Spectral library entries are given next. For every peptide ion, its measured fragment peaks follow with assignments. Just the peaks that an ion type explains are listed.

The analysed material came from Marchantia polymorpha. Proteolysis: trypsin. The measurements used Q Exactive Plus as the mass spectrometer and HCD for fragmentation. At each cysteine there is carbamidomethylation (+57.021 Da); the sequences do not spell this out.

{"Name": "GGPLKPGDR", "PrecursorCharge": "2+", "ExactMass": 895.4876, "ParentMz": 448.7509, "mzs": [112.087, 115.050, 127.087, 155.081, 175.119, 183.149, 211.143, 212.103, 242.186, 286.661, 297.192, 325.186, 339.239, 391.729, 420.239, 426.212, 427.198, 444.220, 572.315, 685.399, 722.380, 782.451], "intensities": [4, 2, 2, 3, 32, 11, 6, 50, 3, 8, 28, 8, 6, 27, 10, 2, 6, 100, 30, 13, 3, 2], "assignment": ["imm. R-NH3", "b2", "internal GP-CO", "internal GP", "y1", "internal PL-CO", "internal PL", "b3", "internal LK", "y5^2", "a4", "b4", "internal PLK", "y7^2", "y8^2", "y4-H2O", "y4-NH3", "y4", "y5", "y6", "b8", "y7"]}
Assignment confidence: high, 99%